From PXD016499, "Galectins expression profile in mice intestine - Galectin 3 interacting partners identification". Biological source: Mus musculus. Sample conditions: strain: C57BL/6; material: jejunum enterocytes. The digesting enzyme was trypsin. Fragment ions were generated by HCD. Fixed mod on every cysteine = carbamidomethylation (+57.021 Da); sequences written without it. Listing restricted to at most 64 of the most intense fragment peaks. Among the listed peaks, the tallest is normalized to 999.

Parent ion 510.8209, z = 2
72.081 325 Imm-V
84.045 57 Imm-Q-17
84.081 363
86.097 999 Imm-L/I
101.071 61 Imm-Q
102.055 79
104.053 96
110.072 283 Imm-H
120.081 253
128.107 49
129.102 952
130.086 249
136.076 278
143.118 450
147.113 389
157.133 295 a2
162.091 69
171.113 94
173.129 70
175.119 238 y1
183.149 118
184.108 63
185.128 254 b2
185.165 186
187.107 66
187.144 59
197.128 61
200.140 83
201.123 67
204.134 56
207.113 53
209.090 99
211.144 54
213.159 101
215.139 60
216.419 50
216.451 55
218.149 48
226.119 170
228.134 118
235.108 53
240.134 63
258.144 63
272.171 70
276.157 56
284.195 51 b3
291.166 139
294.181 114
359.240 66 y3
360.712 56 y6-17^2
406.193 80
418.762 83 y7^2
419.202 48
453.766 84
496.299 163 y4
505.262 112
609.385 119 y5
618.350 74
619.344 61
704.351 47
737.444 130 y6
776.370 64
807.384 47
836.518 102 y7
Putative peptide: ALVQLHLAR
Estimated confidence: 99%
Modified residues: none; Chemical formula: C46H81N15O11; Calculated mass: 1019.6240 Da; Precursor error: +3.2 ppm; Share of listed intensity explained: 35%; Bonds covered: 6 of 8; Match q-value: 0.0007; Protein match: F-box/LRR-repeat protein 15 (Fbxl15, Q91W61); Protein positions: 53-61
Probable second peptide in the scan: DKPLKDVIIVDSGK [z=3] - y1 147.113, y2 204.134, y3 291.166, y4 406.193, y5 505.262, y6 618.350